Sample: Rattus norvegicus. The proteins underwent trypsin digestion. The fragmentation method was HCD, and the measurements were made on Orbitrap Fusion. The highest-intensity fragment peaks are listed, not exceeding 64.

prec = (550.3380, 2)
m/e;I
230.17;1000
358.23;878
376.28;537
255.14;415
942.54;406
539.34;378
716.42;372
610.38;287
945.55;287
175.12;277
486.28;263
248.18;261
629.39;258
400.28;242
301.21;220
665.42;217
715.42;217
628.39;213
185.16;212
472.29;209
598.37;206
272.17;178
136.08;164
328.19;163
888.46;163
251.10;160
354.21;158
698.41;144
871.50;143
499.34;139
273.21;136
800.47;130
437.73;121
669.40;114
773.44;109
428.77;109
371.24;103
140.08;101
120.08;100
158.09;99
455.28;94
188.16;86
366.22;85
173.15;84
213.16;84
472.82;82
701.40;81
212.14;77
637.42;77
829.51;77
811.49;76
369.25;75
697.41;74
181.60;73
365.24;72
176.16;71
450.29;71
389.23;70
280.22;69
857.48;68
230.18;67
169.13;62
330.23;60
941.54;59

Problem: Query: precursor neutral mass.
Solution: By the relation M = (m/z − 1.00728) × 2, M is 1098.661 Da.

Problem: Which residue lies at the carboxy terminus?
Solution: It is arginine (R).

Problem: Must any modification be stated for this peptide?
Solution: Yes. What should be reported: a TMT 6/10/11-plex tag on the N-terminus.

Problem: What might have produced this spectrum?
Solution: [TMT6plex]-AVVESLPR
How sure: high, 99%

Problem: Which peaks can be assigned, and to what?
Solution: 175.12 = y1, 272.17 = y2, 472.29 = y4, 301.21 = b1, 400.28 = b2, 499.34 = b3, 628.39 = b4, 715.42 = b5, 158.09 = y1-NH3, 255.14 = y2-NH3, 610.38 = b4-H2O, 697.41 = b5-H2O, 273.21 = a1, 328.19 = internal-VVE, 230.17 = intact tag

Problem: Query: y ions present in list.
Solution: y1, y2 and y4.

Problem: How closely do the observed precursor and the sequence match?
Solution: Error +1.3 ppm vs. calculated m/z 550.3373.